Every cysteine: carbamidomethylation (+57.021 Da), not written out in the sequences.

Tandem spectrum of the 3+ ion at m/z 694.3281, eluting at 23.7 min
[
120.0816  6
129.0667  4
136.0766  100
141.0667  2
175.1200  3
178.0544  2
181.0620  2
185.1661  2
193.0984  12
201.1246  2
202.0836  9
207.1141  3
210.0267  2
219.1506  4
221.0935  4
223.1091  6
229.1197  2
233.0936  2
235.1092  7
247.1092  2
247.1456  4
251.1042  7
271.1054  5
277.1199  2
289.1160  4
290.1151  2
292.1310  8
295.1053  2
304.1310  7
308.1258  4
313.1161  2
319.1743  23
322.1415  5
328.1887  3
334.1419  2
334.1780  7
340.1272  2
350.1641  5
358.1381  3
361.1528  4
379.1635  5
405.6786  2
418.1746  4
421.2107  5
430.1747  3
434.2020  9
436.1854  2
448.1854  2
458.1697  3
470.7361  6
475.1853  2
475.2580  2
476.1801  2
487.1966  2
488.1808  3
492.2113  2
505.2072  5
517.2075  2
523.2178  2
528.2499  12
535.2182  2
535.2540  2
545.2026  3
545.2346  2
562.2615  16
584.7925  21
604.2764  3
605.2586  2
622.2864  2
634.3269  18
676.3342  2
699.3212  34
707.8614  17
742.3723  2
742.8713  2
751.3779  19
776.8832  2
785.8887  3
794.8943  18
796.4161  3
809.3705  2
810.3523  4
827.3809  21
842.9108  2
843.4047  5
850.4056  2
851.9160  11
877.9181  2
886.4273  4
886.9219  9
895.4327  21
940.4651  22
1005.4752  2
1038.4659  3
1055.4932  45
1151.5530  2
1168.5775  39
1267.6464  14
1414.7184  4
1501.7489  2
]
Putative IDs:
1. AGYSNSSFVIDLQHQDGSR, probability 0.99
Modified residues: none
Chemical formula: C88H133N27O32
Monoisotopic mass: 2079.9610 Da
Precursor error: +0.7 ppm
Share of listed intensity explained: 89%
Bonds covered: 17 of 18
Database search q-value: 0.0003
Source protein: S-layer protein (KsCSTR_09970, A0A6G7GLF5)
Protein positions: 564-582
Neutral mass: 2079.962 Da
Explained peaks:
m/z 120.0816: imm. F
m/z 129.0667: b2
m/z 136.0766: imm. Y
m/z 175.1200: y1
m/z 193.0984: int(GY-CO)
m/z 201.1246: int(ID-CO)
m/z 202.0836: int(SN)
m/z 207.1141: int(SF-CO)
m/z 219.1506: int(FV-CO)
m/z 221.0935: int(GY)
m/z 223.1091: int(YS-CO)
m/z 229.1197: int(ID)
m/z 233.0936: int(YS-H2O)
m/z 235.1092: int(SF)
m/z 247.1456: int(FV)
m/z 251.1042: int(YS)
m/z 271.1054: int(SNS-H2O)
m/z 289.1160: int(SNS)
m/z 290.1151: int(GYS-H2O)
m/z 292.1310: b3
m/z 304.1310: int(SSF-H2O)
m/z 308.1258: int(GYS)
m/z 319.1743: y3
m/z 322.1415: int(SSF)
m/z 328.1887: int(VID)
m/z 334.1780: int(SFV)
m/z 350.1641: y6++
m/z 361.1528: b4-H2O
m/z 379.1635: b4
m/z 405.6786: y7-NH3++
m/z 421.2107: int(SSFV)
m/z 434.2020: y4
m/z 436.1854: int(NSSF)
m/z 470.7361: y8++
m/z 475.2580: int(FVID)
m/z 476.1801: b5-NH3
m/z 528.2499: y9++
m/z 545.2346: y5-NH3
m/z 562.2615: y5
m/z 584.7925: y10++
m/z 634.3269: y11++
m/z 699.3212: y6
m/z 707.8614: y12++
m/z 742.3723: y13-H2O++
m/z 742.8713: y13-NH3++
m/z 751.3779: y13++
m/z 785.8887: y14-H2O++
m/z 794.8943: y14++
m/z 809.3705: y7-H2O
m/z 810.3523: y7-NH3
m/z 827.3809: y7
m/z 842.9108: y15-H2O++
m/z 843.4047: y15-NH3++
m/z 851.9160: y15++
m/z 886.4273: y16-H2O++
m/z 886.9219: y16-NH3++
m/z 895.4327: y16++
m/z 940.4651: y8
m/z 1005.4752: y18++
m/z 1038.4659: y9-NH3
m/z 1055.4932: y9
m/z 1151.5530: y10-NH3
m/z 1168.5775: y10
m/z 1267.6464: y11
m/z 1414.7184: y12
m/z 1501.7489: y13

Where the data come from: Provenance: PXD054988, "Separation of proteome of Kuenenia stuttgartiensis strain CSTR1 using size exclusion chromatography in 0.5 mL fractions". The sample originates from Candidatus Kuenenia stuttgartensis. Sample details: run type: fraction series; strain: CSTR1; material: cell extract; extract: size exclusion fraction F4 (0.5 mL); fraction: F4. Digestion enzyme: trypsin. The mass spectrometer used was Orbitrap Fusion, with HCD as the fragmentation method.